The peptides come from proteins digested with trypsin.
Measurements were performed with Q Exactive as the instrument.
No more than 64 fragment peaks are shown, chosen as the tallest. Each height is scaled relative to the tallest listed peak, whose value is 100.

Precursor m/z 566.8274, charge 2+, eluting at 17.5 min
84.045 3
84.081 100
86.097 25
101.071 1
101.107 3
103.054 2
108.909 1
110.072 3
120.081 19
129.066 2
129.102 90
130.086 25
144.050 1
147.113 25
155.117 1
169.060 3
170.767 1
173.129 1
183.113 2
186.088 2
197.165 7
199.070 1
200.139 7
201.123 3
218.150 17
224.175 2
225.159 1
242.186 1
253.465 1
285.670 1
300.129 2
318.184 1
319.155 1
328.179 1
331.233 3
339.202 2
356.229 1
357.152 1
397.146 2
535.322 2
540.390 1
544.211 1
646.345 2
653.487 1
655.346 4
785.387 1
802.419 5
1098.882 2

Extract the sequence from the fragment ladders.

Precursor neutral mass is 1131.640 Da (m/z 566.8274, charge state 2+).

Start at 19.018 (water plus a proton) and follow the y series from the C-terminus:
y1 147.113: +128.095 = K
y2 218.150: +71.037 = A
y3 331.233: +113.083 = L/I
y5 535.322: +204.089 = a mass that would fit F + G
Subtract the last y ion from the whole peptide (MH+): 597.33 = an unassigned stretch

b ions read from the N-terminal end; the starting point is a proton (1.007):
b2 242.186: +241.179 = a mass that would fit K + L/I
b3 356.229: +114.043 = N
b? 655.346: +299.117 = an unassigned stretch
b? 802.419: +147.073 = F
Delta mass, final b ion to full peptide (MH+ minus water): 312.22 = possibly R + R

Given the precursor mass, the b ion at 356.229 and the y ion at 535.322 break bonds that are 242.10 apart: a mass that would fit N + Q
Given the precursor mass, the b ion at 655.346 and the y ion at 535.322 break bonds that are 57.01 apart: G

These singly charged ions give only part of the sequence: [gap 241.179]N[gap 242.10]GFLAK. I and L are not distinguished.

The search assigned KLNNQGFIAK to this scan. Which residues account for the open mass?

241.179 = KL (calculated 241.179)
242.10 = NQ (calculated 242.102)
Calculated mass 1131.640 Da; observed 1131.640 Da.

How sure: firm, 99%
Marked peaks: 147.113 [y1] | 218.150 [y2] | 331.233 [y3] | 535.322 [y5] | 242.186 [b2] | 356.229 [b3] | 655.346 [b6] | 328.179 [b6++] | 802.419 [b7] | 129.102 [y1-H2O] | 130.086 [y1-NH3] | 200.139 [y2-H2O] | 201.123 [y2-NH3] | 224.175 [b2-H2O] | 225.159 [b2-NH3] | 339.202 [b3-NH3] | 785.387 [b7-NH3] | 101.107 [a1] | 300.129 [internal NQG] | 357.152 [internal NNQ] | 84.045 [Q-NH3 immonium] | 84.081 [K-NH3 immonium] | 86.097 [L/I immonium] | 101.071 [Q immonium] | 120.081 [F immonium]